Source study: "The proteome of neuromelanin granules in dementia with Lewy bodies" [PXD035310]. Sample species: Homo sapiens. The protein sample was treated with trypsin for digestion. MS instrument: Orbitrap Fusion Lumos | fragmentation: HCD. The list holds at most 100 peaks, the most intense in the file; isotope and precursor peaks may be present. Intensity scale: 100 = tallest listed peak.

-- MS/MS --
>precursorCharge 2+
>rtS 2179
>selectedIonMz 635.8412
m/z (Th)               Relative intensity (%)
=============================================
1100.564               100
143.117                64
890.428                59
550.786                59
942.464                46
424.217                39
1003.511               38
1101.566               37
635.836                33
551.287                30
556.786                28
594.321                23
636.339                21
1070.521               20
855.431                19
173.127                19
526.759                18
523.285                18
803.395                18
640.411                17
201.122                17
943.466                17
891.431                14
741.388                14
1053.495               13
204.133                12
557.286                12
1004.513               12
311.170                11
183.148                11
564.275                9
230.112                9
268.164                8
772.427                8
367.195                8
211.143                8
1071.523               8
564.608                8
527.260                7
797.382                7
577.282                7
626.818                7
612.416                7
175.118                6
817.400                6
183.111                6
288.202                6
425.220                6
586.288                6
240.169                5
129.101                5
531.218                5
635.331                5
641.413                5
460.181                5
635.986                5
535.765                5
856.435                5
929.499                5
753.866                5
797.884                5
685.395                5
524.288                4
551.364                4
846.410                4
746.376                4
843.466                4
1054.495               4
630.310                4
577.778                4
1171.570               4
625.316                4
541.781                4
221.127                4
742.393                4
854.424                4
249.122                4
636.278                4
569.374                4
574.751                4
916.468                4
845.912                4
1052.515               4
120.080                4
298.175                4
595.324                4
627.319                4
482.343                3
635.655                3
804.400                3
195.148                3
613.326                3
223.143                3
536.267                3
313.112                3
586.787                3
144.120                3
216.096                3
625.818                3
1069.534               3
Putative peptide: [+57.0215]-IPLSGSNQEIR (0.90)
Molecular formula: C53H91N17O19 | Calculated monoisotopic mass: 1269.6677 Da | Error: +0.1 ppm | Intensity explained: 53% | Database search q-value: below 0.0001 | From protein: Ermin (ERMN, Q8TAM6) | Protein positions: 118-128 | Protein's organism: Homo sapiens | Observed mass: 1269.668 Da
Assigned peaks:
m/z 1100.564: y10
m/z 143.117: a1
m/z 890.428: y8
m/z 550.786: y10²⁺
m/z 1003.511: y9
m/z 1101.566: y10 isotope
m/z 635.836: precursor²⁺
m/z 551.287: y10²⁺ isotope
m/z 594.321: b6-H2O
m/z 636.339: precursor²⁺ isotope
m/z 173.127: int. LS-CO
m/z 803.395: y7
m/z 201.122: int. LS
m/z 891.431: y8 isotope
m/z 1004.513: y9 isotope
m/z 183.148: int. PL-CO
m/z 268.164: b2
m/z 211.143: int. PL
m/z 175.118: y1
m/z 183.111: int. LS-H2O
m/z 288.202: y2
m/z 240.169: a2
m/z 746.376: y6
m/z 541.781: y10-H2O²⁺
m/z 854.424: b8
m/z 298.175: int. PLS
m/z 595.324: b6-H2O isotope
m/z 804.400: y7 isotope
m/z 144.120: a1 isotope